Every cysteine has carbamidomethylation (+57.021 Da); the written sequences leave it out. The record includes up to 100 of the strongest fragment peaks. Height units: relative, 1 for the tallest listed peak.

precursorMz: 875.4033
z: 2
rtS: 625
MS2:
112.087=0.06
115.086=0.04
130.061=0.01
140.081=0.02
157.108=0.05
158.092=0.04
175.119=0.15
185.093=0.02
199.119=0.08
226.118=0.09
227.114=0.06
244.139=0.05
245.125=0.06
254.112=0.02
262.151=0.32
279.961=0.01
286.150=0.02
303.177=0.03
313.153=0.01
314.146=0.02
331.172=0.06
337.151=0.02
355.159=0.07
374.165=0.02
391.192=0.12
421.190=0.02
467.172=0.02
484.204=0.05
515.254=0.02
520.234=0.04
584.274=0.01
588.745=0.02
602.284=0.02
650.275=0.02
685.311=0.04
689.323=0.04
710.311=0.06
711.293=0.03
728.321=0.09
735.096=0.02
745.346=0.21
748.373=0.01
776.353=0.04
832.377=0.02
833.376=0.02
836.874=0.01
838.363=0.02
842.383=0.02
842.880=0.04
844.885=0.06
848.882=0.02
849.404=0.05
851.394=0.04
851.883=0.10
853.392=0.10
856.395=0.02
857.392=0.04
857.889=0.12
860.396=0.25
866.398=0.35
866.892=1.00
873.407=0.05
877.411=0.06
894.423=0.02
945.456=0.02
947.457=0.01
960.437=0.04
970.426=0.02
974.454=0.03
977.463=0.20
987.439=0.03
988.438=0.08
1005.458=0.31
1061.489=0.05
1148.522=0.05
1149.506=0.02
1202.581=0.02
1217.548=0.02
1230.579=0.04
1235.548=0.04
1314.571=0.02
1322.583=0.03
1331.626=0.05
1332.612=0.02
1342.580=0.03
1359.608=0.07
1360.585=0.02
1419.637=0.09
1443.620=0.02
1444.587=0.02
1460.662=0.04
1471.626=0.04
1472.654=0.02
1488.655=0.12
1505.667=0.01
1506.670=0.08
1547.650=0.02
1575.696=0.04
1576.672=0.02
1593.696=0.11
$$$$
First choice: RSSPSSSSTQPQEESR [99%]
PTMs: none; Chemical formula: C67H112N24O31; Precursor mass error: -0.3 ppm; Residues the ladder does not order: P11-Q12
Ions assigned:
mz,ion
866.892,p-NH3^2
866.398,p-H2O^2
262.151,y2
1005.458,b10
745.346,y6
977.463,a10
175.119,y1
1488.655,b14
391.192,y3
1593.696,y15
728.321,y6-NH3
1419.637,y13
226.118,internal QP
1506.670,y14
988.438,b10-NH3
1359.608,b13
355.159,internal PQE
877.411,b9
227.114,b2-NH3
112.087,imm R-NH3
331.172,b3
245.125,y2-NH3
710.311,y13^2
849.404,a9
1331.626,a13
1148.522,y10
244.139,b2
1061.489,y9
157.108,y1-H2O
873.407,y7
484.204,internal PQEE
158.092,y1-NH3
1230.579,b12
520.234,y4
1460.662,a14
689.323,b7
1575.696,b15
1235.548,y11
1471.626,b14-NH3
776.353,b8
974.454,y8
1342.580,b13-NH3
987.439,b10-H2O
1322.583,y12
303.177,a3
1202.581,a12
1576.672,y15-NH3
602.284,b6
337.151,internal PQE-H2O
374.165,y3-NH3
1217.548,y11-H2O
515.254,b5
314.146,b3-NH3
185.093,internal SP
584.274,b6-H2O

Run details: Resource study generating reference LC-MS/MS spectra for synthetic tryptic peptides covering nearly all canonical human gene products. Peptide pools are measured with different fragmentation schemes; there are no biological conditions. Sample conditions: run type: standard. Fragmented using HCD. Sample: chemically synthesised peptides.